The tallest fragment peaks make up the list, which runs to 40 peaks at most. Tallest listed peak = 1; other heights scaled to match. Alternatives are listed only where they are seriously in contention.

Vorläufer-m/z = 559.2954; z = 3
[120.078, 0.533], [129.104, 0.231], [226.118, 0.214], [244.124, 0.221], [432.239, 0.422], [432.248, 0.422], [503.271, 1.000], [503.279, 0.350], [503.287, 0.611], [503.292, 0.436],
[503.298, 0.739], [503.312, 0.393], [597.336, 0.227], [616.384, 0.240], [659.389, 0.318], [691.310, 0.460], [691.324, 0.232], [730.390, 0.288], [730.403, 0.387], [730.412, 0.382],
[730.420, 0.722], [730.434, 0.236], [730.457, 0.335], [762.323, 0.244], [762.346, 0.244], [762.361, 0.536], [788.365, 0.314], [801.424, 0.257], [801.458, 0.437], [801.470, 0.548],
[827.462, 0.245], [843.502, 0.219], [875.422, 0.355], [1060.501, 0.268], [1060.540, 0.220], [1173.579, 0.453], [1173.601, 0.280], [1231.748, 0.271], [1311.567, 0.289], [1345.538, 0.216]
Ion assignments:
Imm-F 120.078
y4 432.248
y5 503.279
b7 691.310
y7 730.412
b8 762.346
y8 801.458
b9 875.422
b11 1060.501
b12 1173.579
Peptide call: ASFEAQGALANIAVDKA 90%
PTMs: none
Elemental formula: C73H118N20O25
Share of listed intensity explained: 26%
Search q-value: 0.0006
Protein: HLA class II histocompatibility antigen, DR alpha chain (HLA-DRA, P01903)
Protein positions: 77-93
Organism: Homo sapiens

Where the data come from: Source organism: Homo sapiens. Which protease was used? None; the peptides were measured undigested. Mass spectrometer: TripleTOF 5600.